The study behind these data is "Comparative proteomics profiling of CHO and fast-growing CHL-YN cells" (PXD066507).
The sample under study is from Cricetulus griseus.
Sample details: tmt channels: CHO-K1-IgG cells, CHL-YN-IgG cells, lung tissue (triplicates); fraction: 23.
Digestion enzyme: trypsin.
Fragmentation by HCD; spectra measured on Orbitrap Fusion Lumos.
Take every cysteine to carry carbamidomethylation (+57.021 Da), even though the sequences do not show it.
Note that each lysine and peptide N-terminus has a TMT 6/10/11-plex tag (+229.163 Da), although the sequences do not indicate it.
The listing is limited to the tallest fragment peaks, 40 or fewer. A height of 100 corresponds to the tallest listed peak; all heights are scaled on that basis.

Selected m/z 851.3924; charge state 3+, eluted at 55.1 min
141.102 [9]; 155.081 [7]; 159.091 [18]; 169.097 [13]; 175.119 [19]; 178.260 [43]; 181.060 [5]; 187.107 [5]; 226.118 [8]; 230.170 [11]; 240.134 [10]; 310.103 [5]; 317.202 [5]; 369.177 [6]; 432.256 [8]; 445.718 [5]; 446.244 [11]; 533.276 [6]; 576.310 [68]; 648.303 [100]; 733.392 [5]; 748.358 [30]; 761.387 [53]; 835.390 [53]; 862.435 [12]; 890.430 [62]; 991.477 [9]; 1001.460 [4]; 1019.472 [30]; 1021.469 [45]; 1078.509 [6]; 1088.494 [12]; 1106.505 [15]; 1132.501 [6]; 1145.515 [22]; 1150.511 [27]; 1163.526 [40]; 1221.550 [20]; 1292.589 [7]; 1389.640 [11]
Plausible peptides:
  SESDLEESGPAAEWSGDGSGSLR (99%)
Modifications: only the fixed ones; Elemental formula: C102[13C]4H163N28[15N]O44; Theoretical neutral mass: 2551.1513 Da; Mass error: +1.6 ppm; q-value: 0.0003; Source protein: Kinesin light chain (Klc2, G3I2F0); Species: Cricetulus griseus
Identified fragments: 648.303: b4, 576.310: y6, 890.430: b6, 761.387: b5, 835.390: y9, 1021.469: y10, 1163.526: b9, 1019.472: b7, 748.358: y8, 1150.511: y11, 1145.515: b9-H2O, 1221.550: y12, 175.119: y1, 159.091: immonium W, 1106.505: b8, 169.097: PA internal, 862.435: a6, 1088.494: b8-H2O, 1389.640: y14, 230.170: tag ion, 446.244: b2, 240.134: PAA internal, 141.102: PA-CO internal, 991.477: a7, 226.118: GPA internal, 432.256: y4, 1292.589: y13, 155.081: GP internal, 369.177: PAAE internal, 1132.501: y11-H2O, 1078.509: a8, 533.276: b3, 733.392: a5, 317.202: b1, 1001.460: b7-H2O